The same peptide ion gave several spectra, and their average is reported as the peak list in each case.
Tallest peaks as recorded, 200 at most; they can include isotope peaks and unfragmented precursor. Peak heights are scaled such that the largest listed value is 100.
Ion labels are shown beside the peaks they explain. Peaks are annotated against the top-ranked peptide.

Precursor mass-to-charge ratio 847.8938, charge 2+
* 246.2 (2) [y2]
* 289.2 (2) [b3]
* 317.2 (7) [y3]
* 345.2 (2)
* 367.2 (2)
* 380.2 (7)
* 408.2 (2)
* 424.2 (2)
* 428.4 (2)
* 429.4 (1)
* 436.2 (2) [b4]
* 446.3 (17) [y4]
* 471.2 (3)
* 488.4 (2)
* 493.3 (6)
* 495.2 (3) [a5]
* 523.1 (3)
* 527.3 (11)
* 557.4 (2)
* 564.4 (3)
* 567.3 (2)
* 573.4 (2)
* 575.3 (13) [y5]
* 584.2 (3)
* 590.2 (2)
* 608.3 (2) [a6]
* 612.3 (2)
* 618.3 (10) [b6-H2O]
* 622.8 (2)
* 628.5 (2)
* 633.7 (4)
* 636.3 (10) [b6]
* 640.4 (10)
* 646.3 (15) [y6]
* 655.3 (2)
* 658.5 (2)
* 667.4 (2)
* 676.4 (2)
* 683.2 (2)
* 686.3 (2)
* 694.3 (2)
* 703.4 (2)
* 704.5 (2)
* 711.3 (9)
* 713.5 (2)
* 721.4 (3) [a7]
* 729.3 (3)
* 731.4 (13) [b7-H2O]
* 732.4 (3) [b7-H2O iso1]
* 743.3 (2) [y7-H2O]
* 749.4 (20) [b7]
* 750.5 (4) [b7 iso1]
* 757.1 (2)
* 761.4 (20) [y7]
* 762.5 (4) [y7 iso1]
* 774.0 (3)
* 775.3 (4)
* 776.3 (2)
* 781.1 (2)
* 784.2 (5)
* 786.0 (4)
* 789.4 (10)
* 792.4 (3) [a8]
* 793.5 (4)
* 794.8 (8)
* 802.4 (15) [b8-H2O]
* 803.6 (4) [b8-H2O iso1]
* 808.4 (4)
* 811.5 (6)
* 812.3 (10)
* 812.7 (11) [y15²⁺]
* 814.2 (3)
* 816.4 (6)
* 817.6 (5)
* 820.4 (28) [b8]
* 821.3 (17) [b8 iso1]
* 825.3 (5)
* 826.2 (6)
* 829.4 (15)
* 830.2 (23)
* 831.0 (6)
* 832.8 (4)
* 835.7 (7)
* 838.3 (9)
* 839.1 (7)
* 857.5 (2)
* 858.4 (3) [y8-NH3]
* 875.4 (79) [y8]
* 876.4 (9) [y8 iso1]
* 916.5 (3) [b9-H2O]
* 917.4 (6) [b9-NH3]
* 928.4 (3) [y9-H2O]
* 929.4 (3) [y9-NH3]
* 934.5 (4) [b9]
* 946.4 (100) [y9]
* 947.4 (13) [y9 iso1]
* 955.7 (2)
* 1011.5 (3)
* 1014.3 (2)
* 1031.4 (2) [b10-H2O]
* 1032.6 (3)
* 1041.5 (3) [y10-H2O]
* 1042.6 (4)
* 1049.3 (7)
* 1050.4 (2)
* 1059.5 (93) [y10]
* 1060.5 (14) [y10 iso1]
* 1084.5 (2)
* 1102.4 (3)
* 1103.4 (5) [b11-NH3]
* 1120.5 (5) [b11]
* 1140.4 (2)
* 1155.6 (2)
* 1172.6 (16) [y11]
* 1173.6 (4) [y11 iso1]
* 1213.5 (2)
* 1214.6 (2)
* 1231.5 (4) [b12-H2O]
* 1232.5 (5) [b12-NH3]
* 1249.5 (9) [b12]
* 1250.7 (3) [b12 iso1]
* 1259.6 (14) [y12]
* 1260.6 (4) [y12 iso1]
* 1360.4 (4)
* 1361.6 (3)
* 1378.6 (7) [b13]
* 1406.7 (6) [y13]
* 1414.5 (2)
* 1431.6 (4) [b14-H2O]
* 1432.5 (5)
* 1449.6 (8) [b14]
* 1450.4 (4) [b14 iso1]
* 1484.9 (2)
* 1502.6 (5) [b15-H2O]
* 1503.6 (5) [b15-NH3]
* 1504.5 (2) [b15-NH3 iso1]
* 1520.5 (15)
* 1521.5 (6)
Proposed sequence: AGC(+57.02)FSILANDAEEAAR (99%)
PTMs: carbamidomethylation on C3
Formula: C70H111N21O26S
Order not shown by the fragments: G2-C3, A15-R16

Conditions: Derived from Schizosaccharomyces pombe. MS2 fragmentation method: CID. Fragment tolerance: 0.5 m/z.